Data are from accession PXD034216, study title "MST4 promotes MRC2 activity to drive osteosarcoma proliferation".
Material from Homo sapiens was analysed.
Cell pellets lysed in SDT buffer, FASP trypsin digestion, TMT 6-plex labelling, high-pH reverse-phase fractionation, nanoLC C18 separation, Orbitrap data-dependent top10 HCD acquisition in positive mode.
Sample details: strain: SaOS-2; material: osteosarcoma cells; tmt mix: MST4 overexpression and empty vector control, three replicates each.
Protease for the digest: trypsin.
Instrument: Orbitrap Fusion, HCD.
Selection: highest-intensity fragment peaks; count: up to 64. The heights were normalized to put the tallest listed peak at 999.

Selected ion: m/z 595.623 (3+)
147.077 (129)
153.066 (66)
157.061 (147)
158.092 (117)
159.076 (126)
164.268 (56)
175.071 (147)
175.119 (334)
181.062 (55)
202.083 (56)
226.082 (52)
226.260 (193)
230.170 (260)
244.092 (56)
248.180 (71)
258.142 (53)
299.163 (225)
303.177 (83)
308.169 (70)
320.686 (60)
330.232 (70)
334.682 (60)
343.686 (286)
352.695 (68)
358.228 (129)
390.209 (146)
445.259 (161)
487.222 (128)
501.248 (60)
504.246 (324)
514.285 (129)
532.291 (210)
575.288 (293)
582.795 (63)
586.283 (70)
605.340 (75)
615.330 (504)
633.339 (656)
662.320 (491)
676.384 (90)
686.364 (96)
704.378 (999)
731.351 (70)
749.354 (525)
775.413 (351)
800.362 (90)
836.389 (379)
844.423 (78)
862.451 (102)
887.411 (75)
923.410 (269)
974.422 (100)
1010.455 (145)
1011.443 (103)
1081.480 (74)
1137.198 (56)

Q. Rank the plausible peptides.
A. (tmt)-QSSTAASSSSSANSGAR
Assignment confidence: very high

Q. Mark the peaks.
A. 147.077 int(SS-CO), 157.061 int(SS-H2O), 158.092 y1-NH3, 159.076 int(AS), 175.071 int(SS), 175.119 y1, 202.083 int(NS), 230.170 intact tag, 303.177 y3, 330.232 a1, 358.228 b1, 390.209 y4, 445.259 b2, 487.222 y5-NH3, 504.246 y5, 514.285 b3-H2O, 532.291 b3, 575.288 y6, 605.340 a4, 615.330 b4-H2O, 633.339 b4, 662.320 y7, 676.384 a5, 686.364 b5-H2O, 704.378 b5, 731.351 y8-H2O, 749.354 y8, 775.413 b6, 836.389 y9, 862.451 b7, 923.410 y10, 1010.455 y11, 1081.480 y12

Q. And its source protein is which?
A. Protein shisa-2 homolog (SHISA2, Q6UWI4), residues 180 to 196.

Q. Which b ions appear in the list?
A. b1, b2, b3, b4, b5, b6 and b7.